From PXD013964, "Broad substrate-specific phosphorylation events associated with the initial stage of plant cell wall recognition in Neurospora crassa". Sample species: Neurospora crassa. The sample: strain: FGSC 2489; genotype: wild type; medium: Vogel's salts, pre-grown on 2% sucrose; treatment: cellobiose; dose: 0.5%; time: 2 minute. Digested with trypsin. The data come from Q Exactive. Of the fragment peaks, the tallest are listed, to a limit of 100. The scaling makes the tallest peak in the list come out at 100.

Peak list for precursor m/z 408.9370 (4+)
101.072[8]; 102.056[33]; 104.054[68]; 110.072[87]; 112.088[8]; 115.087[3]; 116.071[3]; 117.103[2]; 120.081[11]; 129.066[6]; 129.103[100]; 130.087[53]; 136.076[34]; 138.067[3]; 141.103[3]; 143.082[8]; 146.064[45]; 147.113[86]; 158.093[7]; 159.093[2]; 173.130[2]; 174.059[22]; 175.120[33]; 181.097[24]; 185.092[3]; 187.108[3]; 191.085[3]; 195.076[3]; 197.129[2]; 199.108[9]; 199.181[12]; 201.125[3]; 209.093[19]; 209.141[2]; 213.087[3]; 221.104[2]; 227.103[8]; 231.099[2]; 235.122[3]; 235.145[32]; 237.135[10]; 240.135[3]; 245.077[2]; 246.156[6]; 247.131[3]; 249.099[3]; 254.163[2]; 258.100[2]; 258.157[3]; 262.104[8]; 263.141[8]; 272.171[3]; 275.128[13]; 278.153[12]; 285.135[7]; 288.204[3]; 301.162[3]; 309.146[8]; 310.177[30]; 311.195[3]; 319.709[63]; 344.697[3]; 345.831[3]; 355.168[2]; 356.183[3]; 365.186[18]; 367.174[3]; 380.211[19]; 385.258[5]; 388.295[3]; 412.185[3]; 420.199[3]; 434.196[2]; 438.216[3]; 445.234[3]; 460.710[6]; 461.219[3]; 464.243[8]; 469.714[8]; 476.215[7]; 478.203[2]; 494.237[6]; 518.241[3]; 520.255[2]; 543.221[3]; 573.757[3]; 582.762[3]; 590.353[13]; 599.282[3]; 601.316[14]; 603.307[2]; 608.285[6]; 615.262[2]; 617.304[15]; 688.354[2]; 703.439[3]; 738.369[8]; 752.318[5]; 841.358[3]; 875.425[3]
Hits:
  [Acetyl]-MEPETQHHHVSMK (0.99)
Chemical formula: C68H105N21O22S2 | Theoretical neutral mass: 1631.7184 Da | Matched intensity: 51% | From protein: Glutamate 5-kinase (pro-4, Q7RYM2) | Taxon: Neurospora crassa | Precursor neutral mass: 1631.719 Da
Peaks accounted for:
101.072,immonium Q
102.056,immonium E
104.054,immonium M
110.072,immonium H
129.103,y1-H2O
130.087,y1-NH3
146.064,a1
147.113,y1
174.059,b1
278.153,y2
301.162,y5++
365.186,y3
367.174,int(TQH)
412.185,int(HHH)
438.216,y7++
601.316,y5
608.285,y10-H2O++
617.304,y10++
738.369,y6
875.425,y7